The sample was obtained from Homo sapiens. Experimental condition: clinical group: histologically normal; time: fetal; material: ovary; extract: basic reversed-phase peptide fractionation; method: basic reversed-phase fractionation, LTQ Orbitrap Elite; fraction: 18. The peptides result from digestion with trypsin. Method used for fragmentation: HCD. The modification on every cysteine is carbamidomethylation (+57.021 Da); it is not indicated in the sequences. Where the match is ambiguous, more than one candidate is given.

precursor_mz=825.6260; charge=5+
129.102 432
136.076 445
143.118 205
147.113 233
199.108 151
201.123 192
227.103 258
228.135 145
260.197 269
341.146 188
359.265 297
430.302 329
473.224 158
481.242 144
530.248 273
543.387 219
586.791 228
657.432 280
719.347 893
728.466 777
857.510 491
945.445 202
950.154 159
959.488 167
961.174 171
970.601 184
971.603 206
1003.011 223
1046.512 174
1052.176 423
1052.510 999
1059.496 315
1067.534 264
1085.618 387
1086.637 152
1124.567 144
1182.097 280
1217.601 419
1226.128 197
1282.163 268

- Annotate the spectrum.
  147.113 → y1 +K
260.197 → y2 +L
359.265 → y3 +V
430.302 → y4 +A
543.387 → y5 +L
657.432 → y6 +N
728.466 → y7 +A
857.510 → y8 +E
970.601 → y9 +L
1085.618 → y10 +D
961.174 → y25^3
719.347 → b6
945.445 → b8 +PE
473.224 → b8^2
1059.496 → b9 +N
530.248 → b9^2
586.791 → b10^2 +L
1003.011 → b17^2
1067.534 → b18^2 +E
1182.097 → b20^2 +TQ
1217.601 → b21^2 +A
959.488 → b25^3
1052.176 → b27^3 +YD
129.102 → y1-18
143.118 → a2
199.108 → internal PE-28
227.103 → internal PE
228.135 → internal NL
341.146 → internal NPE
136.076 → imm(Y)
971.603 → y9 M+1
1052.510 → b27^3 M+1

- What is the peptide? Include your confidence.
  GIDRYNPENLATLERYVETQAKENAYDLEANLAVLK
Reliability: secure, 99%

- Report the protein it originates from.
  Eukaryotic translation initiation factor 3 subunit K (EIF3K, Q9UBQ5), residues 17 to 52.

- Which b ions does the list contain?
  b6, b8, b9, b10, b17, b18, b20, b21, b25 and b27.